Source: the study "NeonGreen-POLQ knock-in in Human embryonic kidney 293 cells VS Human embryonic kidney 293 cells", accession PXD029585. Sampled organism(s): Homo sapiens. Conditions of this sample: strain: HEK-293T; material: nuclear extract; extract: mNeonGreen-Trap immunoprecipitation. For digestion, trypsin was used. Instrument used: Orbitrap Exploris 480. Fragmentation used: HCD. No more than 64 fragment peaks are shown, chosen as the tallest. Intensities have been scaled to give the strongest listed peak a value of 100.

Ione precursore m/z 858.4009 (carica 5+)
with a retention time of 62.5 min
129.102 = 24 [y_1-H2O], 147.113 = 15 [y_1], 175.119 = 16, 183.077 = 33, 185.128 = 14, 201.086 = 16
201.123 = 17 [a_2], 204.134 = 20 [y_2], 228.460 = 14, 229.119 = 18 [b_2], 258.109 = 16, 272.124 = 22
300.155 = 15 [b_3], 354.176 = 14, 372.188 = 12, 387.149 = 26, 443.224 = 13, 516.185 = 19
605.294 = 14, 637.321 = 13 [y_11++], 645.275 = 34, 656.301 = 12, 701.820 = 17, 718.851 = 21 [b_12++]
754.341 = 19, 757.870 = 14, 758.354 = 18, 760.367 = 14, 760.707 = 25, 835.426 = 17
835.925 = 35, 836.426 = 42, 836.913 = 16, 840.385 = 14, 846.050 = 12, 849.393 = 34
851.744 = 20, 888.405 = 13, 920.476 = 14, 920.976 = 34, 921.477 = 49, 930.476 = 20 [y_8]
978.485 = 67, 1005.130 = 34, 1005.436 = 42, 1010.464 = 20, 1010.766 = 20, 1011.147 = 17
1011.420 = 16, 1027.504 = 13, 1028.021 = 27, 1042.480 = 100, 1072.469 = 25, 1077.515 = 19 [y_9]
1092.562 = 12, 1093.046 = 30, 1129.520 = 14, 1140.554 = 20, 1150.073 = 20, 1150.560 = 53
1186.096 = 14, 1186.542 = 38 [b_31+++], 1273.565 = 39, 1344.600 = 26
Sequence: VEALHQNREMIDPDKFCSLCHATFNDPVM[Oxidation]AQQHYVGK [90%]
Calculated monoisotopic mass: 4286.9758 Da
Intensity explained: 15%
Protein: Zinc finger protein 346 (ZNF346, Q9UL40)
Location: 171-207
Measured neutral mass: 4286.968 Da